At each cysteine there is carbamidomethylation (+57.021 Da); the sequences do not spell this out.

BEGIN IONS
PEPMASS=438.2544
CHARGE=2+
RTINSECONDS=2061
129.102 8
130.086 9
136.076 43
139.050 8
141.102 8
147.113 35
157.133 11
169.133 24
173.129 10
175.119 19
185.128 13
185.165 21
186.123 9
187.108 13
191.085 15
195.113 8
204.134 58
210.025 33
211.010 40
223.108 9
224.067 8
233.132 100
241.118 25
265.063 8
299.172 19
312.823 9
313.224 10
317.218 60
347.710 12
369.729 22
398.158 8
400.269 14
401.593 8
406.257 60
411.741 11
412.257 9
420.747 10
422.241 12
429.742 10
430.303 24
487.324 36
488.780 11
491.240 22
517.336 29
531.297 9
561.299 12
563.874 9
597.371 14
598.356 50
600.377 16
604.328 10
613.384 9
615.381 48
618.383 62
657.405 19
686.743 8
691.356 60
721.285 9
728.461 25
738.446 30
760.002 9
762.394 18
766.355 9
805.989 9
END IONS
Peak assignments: 129.102 (y1-H2O) | 130.086 (y1-NH3) | 147.113 (y1) | 186.123 (y2-H2O) | 187.108 (y2-NH3) | 204.134 (y2) | 233.132 (a2) | 299.172 (int. IQG) | 317.218 (y3) | 406.257 (parent-CH4SO++) | 412.257 (int. IQGI) | 429.742 (parent-NH3++) | 430.303 (y4) | 487.324 (y5) | 598.356 (y6-NH3) | 615.381 (y6) | 728.461 (y7)
Proposed peptides: {"M(ox)IQGIIGK": "secure, 99%"}
Formula: C38H70N10O11S
Error: -0.4 ppm
Share of listed intensity explained: 42%
Source protein: Large ribosomal subunit protein uL3 (rplC, Q3ZZM4)
Position in protein: 1-8
Precursor neutral mass: 874.494 Da
Residues the ladder does not order: none

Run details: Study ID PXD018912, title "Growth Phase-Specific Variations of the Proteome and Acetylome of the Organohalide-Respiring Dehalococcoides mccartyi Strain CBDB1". The material is from Dehalococcoides mccartyi CBDB1. Peptides were generated by digestion with trypsin.